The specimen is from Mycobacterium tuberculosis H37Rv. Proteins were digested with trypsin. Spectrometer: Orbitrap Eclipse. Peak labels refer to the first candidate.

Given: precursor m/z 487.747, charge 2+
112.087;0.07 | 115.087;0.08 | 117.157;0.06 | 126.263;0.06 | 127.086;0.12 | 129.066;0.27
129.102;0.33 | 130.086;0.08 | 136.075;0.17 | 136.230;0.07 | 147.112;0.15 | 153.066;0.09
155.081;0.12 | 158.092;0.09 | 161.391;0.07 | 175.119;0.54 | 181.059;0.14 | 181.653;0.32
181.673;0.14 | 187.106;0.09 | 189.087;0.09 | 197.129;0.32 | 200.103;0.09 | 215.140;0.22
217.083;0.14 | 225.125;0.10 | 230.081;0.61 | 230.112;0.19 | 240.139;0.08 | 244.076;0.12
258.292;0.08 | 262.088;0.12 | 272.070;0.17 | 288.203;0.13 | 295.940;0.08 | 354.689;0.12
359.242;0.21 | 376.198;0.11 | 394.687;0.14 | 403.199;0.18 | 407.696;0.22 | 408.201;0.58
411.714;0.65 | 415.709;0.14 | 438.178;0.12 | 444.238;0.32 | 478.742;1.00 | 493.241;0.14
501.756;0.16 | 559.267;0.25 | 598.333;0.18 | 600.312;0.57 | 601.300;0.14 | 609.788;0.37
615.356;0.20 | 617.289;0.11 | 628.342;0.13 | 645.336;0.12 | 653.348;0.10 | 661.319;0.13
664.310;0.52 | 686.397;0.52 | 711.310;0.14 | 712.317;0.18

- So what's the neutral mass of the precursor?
  Neutral mass: 973.479 Da; formula: (m/z − 1.00728) × 2.

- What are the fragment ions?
  precursor-H2O^2: 478.742
y1: 175.119
y6: 686.397
y3: 359.242
y5: 615.356
y5-NH3: 598.333
b2-NH3: 272.070
y2: 288.203
y1-NH3: 158.092
Imm-R-NH3: 112.087

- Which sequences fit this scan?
  QC(+57.02)AQQAIR
ID confidence: 99%
Alternative assignments: none found

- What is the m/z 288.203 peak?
  Assignment for m/z 288.203: y2, i.e. the last 2 residues (IR), charge 1+.

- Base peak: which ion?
  The annotation at m/z 478.742 is precursor-H2O^2, which stands for the whole peptide after loss of water.